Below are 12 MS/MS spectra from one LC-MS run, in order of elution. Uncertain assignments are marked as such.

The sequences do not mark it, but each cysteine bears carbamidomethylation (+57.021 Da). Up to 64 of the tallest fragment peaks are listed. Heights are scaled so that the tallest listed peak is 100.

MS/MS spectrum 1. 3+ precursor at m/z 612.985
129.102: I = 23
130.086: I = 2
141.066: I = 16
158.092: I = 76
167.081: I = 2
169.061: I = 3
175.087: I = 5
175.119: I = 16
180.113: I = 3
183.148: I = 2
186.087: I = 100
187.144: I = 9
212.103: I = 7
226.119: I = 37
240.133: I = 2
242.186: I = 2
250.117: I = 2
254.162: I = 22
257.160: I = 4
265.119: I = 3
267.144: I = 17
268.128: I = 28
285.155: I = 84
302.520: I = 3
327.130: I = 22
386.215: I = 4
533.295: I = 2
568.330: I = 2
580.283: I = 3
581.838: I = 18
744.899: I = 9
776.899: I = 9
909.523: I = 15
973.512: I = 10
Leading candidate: NAVPNDPRPPM[Oxidation]VTSGLR (confidence 90%)
PTMs: oxidation on M11
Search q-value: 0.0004
Order not fixed by the main ion series: N1-A2, P4-R8, P9-L16
Identified fragments: 175.119 y_1, 973.512 y_9, 776.899 y_14^2, 186.087 b_2, 285.155 b_3, 744.899 y_14-CH4SO^2, 169.061 b_2-NH3, 267.144 b_3-H2O, 268.128 b_3-NH3, 158.092 a_2, 257.160 a_3, 212.103 internal PN, 254.162 internal PR, 327.130 internal PND, 580.283 internal PNDPR

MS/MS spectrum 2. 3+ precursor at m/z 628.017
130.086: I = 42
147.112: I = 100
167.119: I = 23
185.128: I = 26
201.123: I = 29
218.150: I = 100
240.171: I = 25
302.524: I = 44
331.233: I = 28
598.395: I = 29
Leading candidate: KTVDLDRDNGVAPGIIAK (confidence 60%)
Identified fragments: 147.112 y_1, 218.150 y_2, 331.233 y_3, 598.395 y_6, 130.086 y_1-NH3, 201.123 y_2-NH3, 185.128 internal IA

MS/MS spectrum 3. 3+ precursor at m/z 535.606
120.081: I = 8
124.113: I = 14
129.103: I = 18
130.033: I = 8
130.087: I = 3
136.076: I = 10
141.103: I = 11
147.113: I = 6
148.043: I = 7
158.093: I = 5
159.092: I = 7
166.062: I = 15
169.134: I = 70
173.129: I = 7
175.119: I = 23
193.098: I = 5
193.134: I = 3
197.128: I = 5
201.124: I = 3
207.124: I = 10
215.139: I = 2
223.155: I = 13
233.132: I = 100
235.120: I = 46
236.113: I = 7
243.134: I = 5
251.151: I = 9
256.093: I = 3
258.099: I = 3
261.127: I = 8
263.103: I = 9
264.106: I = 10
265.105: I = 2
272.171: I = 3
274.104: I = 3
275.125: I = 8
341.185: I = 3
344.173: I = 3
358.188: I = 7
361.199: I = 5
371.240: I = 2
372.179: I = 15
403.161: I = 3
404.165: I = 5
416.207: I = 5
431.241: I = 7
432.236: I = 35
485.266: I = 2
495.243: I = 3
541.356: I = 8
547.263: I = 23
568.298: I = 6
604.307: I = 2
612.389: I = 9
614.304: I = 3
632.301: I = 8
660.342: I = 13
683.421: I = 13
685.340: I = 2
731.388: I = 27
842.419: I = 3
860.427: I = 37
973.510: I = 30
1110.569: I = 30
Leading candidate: M[Oxidation]LPHHIEALDAWR (confidence 99%)
PTMs: oxidation on M1
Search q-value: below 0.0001
Order not fixed by the main ion series: M1-L2, P3-H4
Identified fragments: 175.119 y_1, 361.199 y_2, 432.236 y_3, 547.263 y_4, 660.342 y_5, 731.388 y_6, 860.427 y_7, 973.510 y_8, 1110.569 y_9, 261.127 b_2, 495.243 b_4, 632.301 b_5, 158.093 y_1-NH3, 344.173 y_2-NH3, 842.419 y_7-H2O, 197.128 b_2-CH4SO, 431.241 b_4-CH4SO, 568.298 b_5-CH4SO, 233.132 a_2, 604.307 a_5, 207.124 internal PH-CO, 215.139 internal IE-CO, 223.155 internal HI-CO, 235.120 internal PH, 243.134 internal IE, 251.151 internal HI, 275.125 internal HH, 372.179 internal PHH, 485.266 internal LPHH, 614.304 internal PHHIE, 685.340 internal PHHIEA, 159.092 imm. W

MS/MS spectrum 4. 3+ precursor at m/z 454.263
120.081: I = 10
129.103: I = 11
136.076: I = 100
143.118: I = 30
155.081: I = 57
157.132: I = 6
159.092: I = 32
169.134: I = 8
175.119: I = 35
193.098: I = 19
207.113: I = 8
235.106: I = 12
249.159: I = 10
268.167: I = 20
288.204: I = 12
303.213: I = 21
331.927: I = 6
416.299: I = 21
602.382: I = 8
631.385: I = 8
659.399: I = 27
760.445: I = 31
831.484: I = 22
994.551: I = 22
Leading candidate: LPGVYATGWIKR (confidence 70%); alternatively VPGIYATGWIKR (confidence 15%); alternatively IPGVYATGWIKR (confidence 10%)
Identified fragments (first sequence): 175.119 y_1, 303.213 y_2, 416.299 y_3, 602.382 y_4, 659.399 y_5, 760.445 y_6, 831.484 y_7, 994.551 y_8, 268.167 b_3, 155.081 internal PG, 207.113 internal YA-CO, 235.106 internal YA, 136.076 imm. Y, 159.092 imm. W

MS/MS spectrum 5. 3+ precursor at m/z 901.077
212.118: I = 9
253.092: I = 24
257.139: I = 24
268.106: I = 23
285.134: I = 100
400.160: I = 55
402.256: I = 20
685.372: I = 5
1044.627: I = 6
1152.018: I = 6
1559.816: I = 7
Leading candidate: FHDPVDDETYLYTQYEPADARR (confidence 60%)
Identified fragments: 402.256 y_3, 685.372 y_6, 285.134 b_2, 400.160 b_3, 257.139 a_2, 253.092 internal HD

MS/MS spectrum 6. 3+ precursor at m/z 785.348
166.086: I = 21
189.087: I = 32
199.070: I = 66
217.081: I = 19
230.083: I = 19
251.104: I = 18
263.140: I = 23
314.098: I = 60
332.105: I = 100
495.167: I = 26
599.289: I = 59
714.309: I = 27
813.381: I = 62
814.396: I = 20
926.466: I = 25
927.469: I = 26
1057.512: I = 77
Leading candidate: DTDYVVM[Oxidation]NDEVMIVDEHTGR (confidence 85%)
PTMs: oxidation on M7
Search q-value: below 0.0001
Order not fixed by the main ion series: D1-T2, V5-V11, E16-R20
Identified fragments: 599.289 y_5, 714.309 y_6, 813.381 y_7, 926.466 y_8, 1057.512 y_9, 217.081 b_2, 332.105 b_3, 495.167 b_4, 199.070 b_2-H2O, 314.098 b_3-H2O, 189.087 a_2, 263.140 internal YV, 927.469 y_8+i

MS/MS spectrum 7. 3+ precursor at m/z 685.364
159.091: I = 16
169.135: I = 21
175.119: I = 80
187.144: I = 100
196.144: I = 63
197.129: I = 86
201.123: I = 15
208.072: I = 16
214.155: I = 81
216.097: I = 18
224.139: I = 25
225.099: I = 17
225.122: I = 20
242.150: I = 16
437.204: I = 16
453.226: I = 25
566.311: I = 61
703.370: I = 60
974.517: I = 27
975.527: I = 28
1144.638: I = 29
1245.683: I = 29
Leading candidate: QIETLSHTGLSALHLMFR (confidence 90%)
PTMs: none
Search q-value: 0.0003
Order not fixed by the main ion series: Q1-I2, E3-H7, G9-L10, S11-L13, M16-F17
Identified fragments: 175.119 y_1, 453.226 y_3, 566.311 y_4, 703.370 y_5, 974.517 y_8, 1144.638 y_10, 1245.683 y_11, 242.150 b_2, 224.139 b_2-H2O, 225.122 b_2-NH3, 214.155 a_2, 201.123 internal LS, 225.099 internal SH, 975.527 y_8+i

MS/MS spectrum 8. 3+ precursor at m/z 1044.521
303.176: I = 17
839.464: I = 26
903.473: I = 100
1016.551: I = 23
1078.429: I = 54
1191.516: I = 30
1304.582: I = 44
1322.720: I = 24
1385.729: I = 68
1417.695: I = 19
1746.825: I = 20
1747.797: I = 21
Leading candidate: RCDEEGVTMILLSGANPSGQLPM[Oxidation]GSLVQR (confidence 90%)
PTMs: oxidation on M23
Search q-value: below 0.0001
Order not fixed by the main ion series: R1-M9, S13-N16, P17-Q20, P22-V27, Q28-R29
Identified fragments: 303.176 y_2, 903.473 y_8, 1016.551 y_9, 1385.729 y_13, 1078.429 b_9, 1191.516 b_10, 1304.582 b_11, 1417.695 b_12, 1746.825 b_16

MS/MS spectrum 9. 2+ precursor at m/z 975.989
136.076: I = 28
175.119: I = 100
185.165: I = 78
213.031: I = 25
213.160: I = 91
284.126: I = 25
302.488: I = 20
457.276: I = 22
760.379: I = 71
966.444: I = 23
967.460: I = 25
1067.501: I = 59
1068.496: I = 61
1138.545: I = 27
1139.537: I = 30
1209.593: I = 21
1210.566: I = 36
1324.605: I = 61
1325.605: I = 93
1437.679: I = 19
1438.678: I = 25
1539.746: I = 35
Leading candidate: VLAETLDAATGTFLEEDR (confidence 90%)
PTMs: none
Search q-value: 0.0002
Order not fixed by the main ion series: V1-L2, A3-T5, G11-D17
Identified fragments: 175.119 y_1, 966.444 y_8, 1067.501 y_9, 1138.545 y_10, 1209.593 y_11, 1324.605 y_12, 1437.679 y_13, 213.160 b_2, 185.165 a_2, 967.460 parent-NH3^2, 1068.496 y_9+i, 1325.605 y_12+i, 1438.678 y_13+i

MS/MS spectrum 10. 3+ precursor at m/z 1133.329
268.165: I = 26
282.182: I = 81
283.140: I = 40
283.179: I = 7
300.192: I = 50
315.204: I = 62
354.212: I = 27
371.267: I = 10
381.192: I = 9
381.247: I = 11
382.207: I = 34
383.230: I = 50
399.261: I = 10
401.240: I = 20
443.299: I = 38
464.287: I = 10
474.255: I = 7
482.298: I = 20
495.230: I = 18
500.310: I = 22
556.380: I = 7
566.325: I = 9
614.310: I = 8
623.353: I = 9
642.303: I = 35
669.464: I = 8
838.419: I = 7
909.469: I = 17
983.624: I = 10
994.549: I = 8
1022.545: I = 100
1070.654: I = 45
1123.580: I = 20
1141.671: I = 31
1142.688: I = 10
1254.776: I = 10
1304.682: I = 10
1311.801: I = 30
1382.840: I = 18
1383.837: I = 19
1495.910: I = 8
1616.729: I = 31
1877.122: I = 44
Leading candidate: VTVVTPPWNFPVAIPAGGVLAGLASGSAVIIKPAK (confidence 90%)
PTMs: none
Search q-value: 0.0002
Order not fixed by the main ion series: V1-V3, P6-N9, F10-I14, P15-V19, L23-A24, G26-V29, P33-K35
Identified fragments: 315.204 y_3, 443.299 y_4, 556.380 y_5, 669.464 y_6, 983.624 y_10, 1070.654 y_11, 1254.776 y_13, 1311.801 y_14, 1382.840 y_15, 1495.910 y_16, 1877.122 y_21, 300.192 b_3, 399.261 b_4, 500.310 b_5, 994.549 b_9, 282.182 b_3-H2O, 381.247 b_4-H2O, 482.298 b_5-H2O, 1123.580 b_10-H2O, 371.267 a_4, 268.165 internal PVA, 283.140 internal PAGG, 381.192 internal PPW, 382.207 internal PAGGV, 401.240 internal TVVT, 642.303 internal PPWNF, 1383.837 y_15+i

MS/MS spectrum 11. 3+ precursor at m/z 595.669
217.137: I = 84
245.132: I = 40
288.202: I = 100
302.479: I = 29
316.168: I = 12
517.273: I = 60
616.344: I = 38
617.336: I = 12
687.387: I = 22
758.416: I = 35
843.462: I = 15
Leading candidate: MIALTLAEIAAAVGGDLR (confidence 90%)
PTMs: none
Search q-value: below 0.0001
Order not fixed by the main ion series: M1-I2, L4-E8, I9-A10, G14-D16, L17-R18
Identified fragments: 288.202 y_2, 517.273 y_5, 616.344 y_6, 687.387 y_7, 758.416 y_8, 245.132 b_2, 316.168 b_3, 843.462 b_8, 217.137 a_2

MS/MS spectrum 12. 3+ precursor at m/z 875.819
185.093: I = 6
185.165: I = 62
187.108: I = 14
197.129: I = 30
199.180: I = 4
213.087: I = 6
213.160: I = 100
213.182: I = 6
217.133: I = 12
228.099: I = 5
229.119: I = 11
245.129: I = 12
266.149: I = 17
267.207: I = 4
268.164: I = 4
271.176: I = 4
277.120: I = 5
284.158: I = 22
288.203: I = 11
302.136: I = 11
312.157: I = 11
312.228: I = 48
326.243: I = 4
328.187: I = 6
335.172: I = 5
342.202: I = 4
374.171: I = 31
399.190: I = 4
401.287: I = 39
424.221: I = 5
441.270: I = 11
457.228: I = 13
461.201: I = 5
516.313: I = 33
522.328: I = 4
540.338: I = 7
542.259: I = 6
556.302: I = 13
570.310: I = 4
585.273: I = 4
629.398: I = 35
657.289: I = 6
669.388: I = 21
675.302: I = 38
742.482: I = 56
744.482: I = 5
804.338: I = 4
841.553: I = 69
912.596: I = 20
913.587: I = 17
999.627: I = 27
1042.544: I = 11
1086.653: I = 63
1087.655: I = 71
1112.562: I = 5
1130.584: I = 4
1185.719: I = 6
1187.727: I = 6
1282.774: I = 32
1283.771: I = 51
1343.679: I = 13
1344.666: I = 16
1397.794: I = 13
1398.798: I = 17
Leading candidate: VLVLDEPFESVDPVSSAVILDILR (confidence 99%)
PTMs: none
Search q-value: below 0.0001
Order not fixed by the main ion series: V1-L2, L4-D5, P7-E9, S10-V11, L23-R24
Identified fragments: 288.203 y_2, 401.287 y_3, 516.313 y_4, 629.398 y_5, 742.482 y_6, 841.553 y_7, 912.596 y_8, 999.627 y_9, 1086.653 y_10, 1185.719 y_11, 1282.774 y_12, 1397.794 y_13, 213.160 b_2, 312.228 b_3, 540.338 b_5, 669.388 b_6, 1042.544 b_9, 1343.679 b_12, 271.176 y_2-NH3, 522.328 b_5-H2O, 185.165 a_2, 185.093 internal DP-CO, 187.108 internal SV, 197.129 internal PV, 213.087 internal DP, 217.133 internal PF-CO, 229.119 internal LD, 245.129 internal PF, 266.149 internal PVS-H2O, 277.120 internal FE, 284.158 internal PVS, 302.136 internal SVD, 312.157 internal VDP, 326.243 internal LVL, 328.187 internal VLD, 342.202 internal ILD, 374.171 internal EPF, 399.190 internal SVDP, 441.270 internal LVLD, 457.228 internal VLDE, 461.201 internal PFES, 675.302 internal PFESVD, 1087.655 y_10+i, 1398.798 y_13+i

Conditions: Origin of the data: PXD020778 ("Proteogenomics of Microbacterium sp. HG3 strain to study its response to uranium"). The biological material was derived from Microbacterium sp. Conditions of this sample: strain: HG3. The sample was digested using trypsin. Spectra from Q Exactive HF.